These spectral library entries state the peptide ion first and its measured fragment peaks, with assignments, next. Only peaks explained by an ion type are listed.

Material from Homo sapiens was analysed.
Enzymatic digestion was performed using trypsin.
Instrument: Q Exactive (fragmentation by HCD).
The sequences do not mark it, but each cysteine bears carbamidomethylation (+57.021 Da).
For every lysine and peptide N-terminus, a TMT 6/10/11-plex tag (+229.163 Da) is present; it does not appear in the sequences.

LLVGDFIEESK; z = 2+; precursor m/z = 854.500
230.170, 1000 (tag ion)
343.254, 562 (b_1)
456.338, 530 (b_2)
727.456, 340 (b_5)
376.276, 284 (y_1)
315.260, 234 (a_1)
463.308, 234 (y_2)
555.407, 211 (b_3)
1153.592, 192 (y_8)
981.547, 166 (y_6)
592.350, 162 (y_3)
721.393, 149 (y_4)
1365.743, 129 (y_10)
874.525, 120 (b_6)
120.081, 120 (F immonium)
1252.661, 113 (y_9)
834.478, 91 (y_5)
1116.652, 63 (b_8)
428.344, 61 (a_2)
987.606, 58 (b_7)
527.413, 55 (a_3)
612.430, 53 (b_4)
1245.693, 45 (b_9)
1096.575, 39 (y_7)
959.610, 34 (a_7)
574.342, 34 (y_3-H2O)
846.533, 20 (a_6)
320.123, 14 (int GDF)
Certainty: 99%

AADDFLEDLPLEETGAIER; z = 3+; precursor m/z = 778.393
749.367, 1000 (b_5)
602.298, 965 (b_4)
1114.574, 817 (y_10)
1106.520, 711 (b_8)
904.437, 338 (y_8)
183.149, 302 (int LP-CO)
862.451, 267 (b_6)
646.352, 243 (y_6)
775.395, 242 (y_7)
487.272, 211 (b_3)
1017.522, 203 (y_9)
175.119, 198 (y_1)
120.081, 169 (F immonium)
230.170, 165 (tag ion)
545.304, 158 (y_5)
211.144, 156 (int LP)
243.134, 116 (int LE)
721.372, 110 (a_5)
991.495, 102 (b_7)
340.187, 100 (int PLE)
301.207, 83 (b_1)
834.456, 68 (a_6)
227.066, 64 (int ED-H2O)
1219.605, 63 (b_9)
469.229, 62 (int PLEE)
358.161, 62 (int LED)
886.427, 60 (y_8-H2O)
488.281, 58 (y_4)
372.244, 55 (b_2)
215.139, 54 (int LE-CO)
304.161, 53 (y_2)
245.077, 52 (int ED)
1096.566, 48 (y_10-H2O)
417.246, 44 (y_3)
1097.555, 39 (y_10-NH3)
757.385, 38 (y_7-H2O)
287.135, 38 (y_2-NH3)
230.113, 37 (int TGA)
273.212, 36 (a_1)
1088.512, 34 (b_8-H2O)
1227.659, 33 (y_11)
1342.685, 33 (y_12)
557.790, 32 (y_10++)
400.219, 29 (y_3-NH3)
259.093, 25 (int EE)
158.092, 24 (y_1-NH3)
Certainty: 99%

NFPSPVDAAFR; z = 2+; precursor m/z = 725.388
464.261, 1000 (y_4)
344.213, 844 (b_1)
230.170, 575 (tag ion)
959.494, 458 (y_9)
463.286, 431 (a_2)
491.281, 412 (b_2)
175.119, 353 (y_1)
675.366, 310 (b_4)
312.155, 217 (int PVD)
986.513, 205 (b_7)
305.161, 197 (y_2-NH3)
316.218, 188 (a_1)
120.081, 142 (F immonium)
775.407, 128 (y_7)
1106.567, 117 (y_10)
716.877, 110 (prec-NH3++)
1057.551, 95 (b_8)
496.240, 95 (int PSPVD)
158.092, 84 (y_1-NH3)
657.354, 68 (b_4-H2O)
647.370, 67 (a_4)
169.133, 60 (int PV-CO)
383.191, 58 (int PVDA)
843.487, 57 (a_6)
862.437, 55 (y_8)
1128.584, 54 (b_9)
454.228, 53 (int PVDAA)
871.485, 49 (b_6)
447.235, 47 (y_4-NH3)
322.187, 47 (y_2)
197.128, 45 (int PV)
376.198, 45 (y_3-NH3)
191.118, 27 (int AF-CO)
393.223, 22 (y_3)
258.108, 22 (int DAA)
579.289, 22 (y_5)
942.465, 21 (y_9-NH3)
219.113, 21 (int AF)
167.081, 21 (int PS-H2O)
185.092, 20 (int PS)
562.260, 20 (y_5-NH3)
245.129, 20 (int FP)
758.380, 20 (y_7-NH3)
Certainty: 99%

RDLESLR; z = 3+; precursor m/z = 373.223
484.271, 1000 (b_2-NH3)
175.119, 820 (y_1)
375.234, 622 (y_3)
251.152, 562 (b_2++)
415.731, 422 (b_5++)
486.268, 340 (y_4-H2O)
504.277, 298 (y_4)
230.170, 260 (tag ion)
158.092, 248 (y_1-NH3)
617.362, 205 (y_5)
193.639, 197 (b_1++)
597.354, 157 (b_3-NH3)
732.386, 138 (y_6)
288.203, 132 (y_2)
271.176, 61 (y_2-NH3)
406.726, 47 (b_5-H2O++)
367.219, 36 (prec-H2O+++)
188.121, 36 (y_3++)
Certainty: 99%